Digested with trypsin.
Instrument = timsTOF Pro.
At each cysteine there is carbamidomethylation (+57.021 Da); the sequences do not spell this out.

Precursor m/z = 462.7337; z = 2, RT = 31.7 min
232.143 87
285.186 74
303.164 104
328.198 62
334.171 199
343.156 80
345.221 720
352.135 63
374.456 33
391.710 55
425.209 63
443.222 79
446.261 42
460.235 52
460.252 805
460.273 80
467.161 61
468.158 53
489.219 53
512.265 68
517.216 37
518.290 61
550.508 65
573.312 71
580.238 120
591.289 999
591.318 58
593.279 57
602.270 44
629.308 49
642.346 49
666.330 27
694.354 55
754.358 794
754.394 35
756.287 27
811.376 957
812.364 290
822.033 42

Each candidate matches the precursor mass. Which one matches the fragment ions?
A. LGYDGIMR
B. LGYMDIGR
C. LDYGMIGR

Select B (LGYMDIGR). The counts of b and y ions that match are 4 for A, 8 for B and 4 for C.

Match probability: 0.99
Fragment annotation: 232.143 [y2+] | 345.221 [y3+] | 460.252 [y4+] | 591.289 [y5+] | 754.358 [y6+] | 811.376 [y7+] | 334.171 [b3+] | 580.238 [b5+] | 328.198 [y3-NH3+] | 443.222 [y4-NH3+] | 467.161 [int(GYMD)]